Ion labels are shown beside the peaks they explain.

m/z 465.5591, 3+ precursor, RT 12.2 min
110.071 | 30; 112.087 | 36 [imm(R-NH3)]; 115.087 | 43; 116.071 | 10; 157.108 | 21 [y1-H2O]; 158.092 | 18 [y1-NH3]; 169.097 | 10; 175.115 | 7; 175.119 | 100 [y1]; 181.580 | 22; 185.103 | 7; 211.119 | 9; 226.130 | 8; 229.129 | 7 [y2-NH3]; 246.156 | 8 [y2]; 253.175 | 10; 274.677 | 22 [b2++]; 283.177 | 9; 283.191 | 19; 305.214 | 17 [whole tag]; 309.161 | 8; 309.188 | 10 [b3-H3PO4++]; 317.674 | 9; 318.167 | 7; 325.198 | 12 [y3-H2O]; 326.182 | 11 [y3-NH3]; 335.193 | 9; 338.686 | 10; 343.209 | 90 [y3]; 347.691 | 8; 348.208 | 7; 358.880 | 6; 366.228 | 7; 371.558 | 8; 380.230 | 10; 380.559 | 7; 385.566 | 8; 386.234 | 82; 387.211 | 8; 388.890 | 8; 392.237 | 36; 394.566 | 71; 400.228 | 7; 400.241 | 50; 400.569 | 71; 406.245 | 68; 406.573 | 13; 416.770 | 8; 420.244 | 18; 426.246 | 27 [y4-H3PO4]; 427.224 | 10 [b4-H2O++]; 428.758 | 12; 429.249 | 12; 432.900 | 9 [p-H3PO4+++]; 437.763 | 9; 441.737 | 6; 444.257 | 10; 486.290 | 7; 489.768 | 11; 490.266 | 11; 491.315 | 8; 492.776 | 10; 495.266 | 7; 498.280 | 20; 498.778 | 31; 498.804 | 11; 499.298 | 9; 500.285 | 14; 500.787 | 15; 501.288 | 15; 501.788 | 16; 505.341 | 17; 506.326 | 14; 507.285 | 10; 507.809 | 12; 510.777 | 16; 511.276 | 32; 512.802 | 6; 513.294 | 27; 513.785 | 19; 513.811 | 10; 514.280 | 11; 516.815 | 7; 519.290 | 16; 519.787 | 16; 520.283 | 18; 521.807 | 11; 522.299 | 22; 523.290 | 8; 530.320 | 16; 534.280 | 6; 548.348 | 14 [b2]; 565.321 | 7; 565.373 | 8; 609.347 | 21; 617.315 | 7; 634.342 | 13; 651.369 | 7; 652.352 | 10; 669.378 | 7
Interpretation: [TMTpro]-SRS[Phospho]RT[Phospho]PAR (0.40) or [TMTpro]-S[Phospho]RSRT[Phospho]PAR (0.40) or [TMTpro]-S[Phospho]RS[Phospho]RTPAR (0.20)
Protein: Serine/arginine repetitive matrix protein 2 (SRRM2, Q9UQ35); Observed mass: 1393.655 Da

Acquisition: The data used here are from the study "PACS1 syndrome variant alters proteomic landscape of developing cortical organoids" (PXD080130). Species sampled: Homo sapiens. Experimental condition: material: cortical organoids. The protease here was trypsin. Run on Orbitrap Fusion Lumos, fragmented with HCD.